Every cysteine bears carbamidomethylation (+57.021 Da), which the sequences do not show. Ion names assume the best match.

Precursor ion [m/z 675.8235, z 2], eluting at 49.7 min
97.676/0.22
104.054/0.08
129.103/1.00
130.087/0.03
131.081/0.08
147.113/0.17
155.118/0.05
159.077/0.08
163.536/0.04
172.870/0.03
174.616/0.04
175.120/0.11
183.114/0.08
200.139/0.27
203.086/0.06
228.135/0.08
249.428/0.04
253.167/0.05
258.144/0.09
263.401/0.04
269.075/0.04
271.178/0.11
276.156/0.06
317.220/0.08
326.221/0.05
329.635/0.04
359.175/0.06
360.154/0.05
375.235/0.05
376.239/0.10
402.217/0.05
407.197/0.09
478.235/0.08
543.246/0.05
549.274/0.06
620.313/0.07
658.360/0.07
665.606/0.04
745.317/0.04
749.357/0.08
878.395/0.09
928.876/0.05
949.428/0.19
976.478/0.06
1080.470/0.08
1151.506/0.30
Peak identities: 147.113: y1, 276.156: y2, 407.197: y3, 478.235: y4, 549.274: y5, 620.313: y6, 749.357: y7, 878.395: y8, 949.428: y9, 1080.470: y10, 1151.506: y11, 200.139: b2, 271.178: b3, 402.217: b4, 129.103: y1-18, 130.087: y1-17, 258.144: y2-18, 183.114: b2-17, 253.167: b3-18, 203.086: int(AM), 104.054: imm(M)
Shortlist:
1) AKAMAEEAAAMEK	99%
Calculated mass: 1349.6319 Da
Error: +0.4 ppm
Matched intensity: 66%
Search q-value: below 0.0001

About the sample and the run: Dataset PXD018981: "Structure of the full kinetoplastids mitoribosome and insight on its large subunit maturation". Species listed for the study: Leishmania tarentolae and Trypanosoma cruzi cruzi. Protease used: trypsin. The instrument was Q Exactive, and the fragmentation method was HCD.